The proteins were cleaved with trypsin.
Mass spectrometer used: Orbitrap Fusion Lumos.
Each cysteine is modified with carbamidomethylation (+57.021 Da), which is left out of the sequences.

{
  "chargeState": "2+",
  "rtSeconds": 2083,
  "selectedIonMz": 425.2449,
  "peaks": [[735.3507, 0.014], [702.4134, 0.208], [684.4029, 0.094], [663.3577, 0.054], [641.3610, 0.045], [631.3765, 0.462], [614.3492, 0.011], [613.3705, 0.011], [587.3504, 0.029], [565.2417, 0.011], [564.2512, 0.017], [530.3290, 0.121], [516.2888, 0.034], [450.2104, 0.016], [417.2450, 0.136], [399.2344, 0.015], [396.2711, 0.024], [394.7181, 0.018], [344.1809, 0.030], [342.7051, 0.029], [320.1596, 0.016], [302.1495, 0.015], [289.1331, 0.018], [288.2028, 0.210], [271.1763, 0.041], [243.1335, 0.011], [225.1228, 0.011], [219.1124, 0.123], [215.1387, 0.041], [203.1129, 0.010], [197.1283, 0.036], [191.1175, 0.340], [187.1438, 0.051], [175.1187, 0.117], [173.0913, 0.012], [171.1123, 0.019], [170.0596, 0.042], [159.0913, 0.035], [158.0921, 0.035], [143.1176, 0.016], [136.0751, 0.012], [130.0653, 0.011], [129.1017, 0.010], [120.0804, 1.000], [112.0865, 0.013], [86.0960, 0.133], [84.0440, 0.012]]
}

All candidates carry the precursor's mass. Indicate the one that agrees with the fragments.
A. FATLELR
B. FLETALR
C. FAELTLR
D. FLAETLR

It's A: FATLELR.

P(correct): 99%
Identified fragments: 84.0440 immonium E-H2O | 86.0960 immonium L/I | 112.0865 immonium R-NH3 | 120.0804 immonium F | 158.0921 y1-NH3 | 173.0913 AT internal | 175.1187 y1 | 187.1438 TL-CO internal | 191.1175 a2 | 197.1283 TL-H2O internal | 215.1387 TL internal | 219.1124 b2 | 225.1228 LE-H2O internal | 243.1335 LE internal | 271.1763 y2-NH3 | 288.2028 y2 | 302.1495 b3-H2O | 320.1596 b3 | 342.7051 y6-H2O²⁺ | 344.1809 TLE internal | 399.2344 y3-H2O | 417.2450 y3 | 530.3290 y4 | 613.3705 y5-H2O | 614.3492 y5-NH3 | 631.3765 y5 | 684.4029 y6-H2O | 702.4134 y6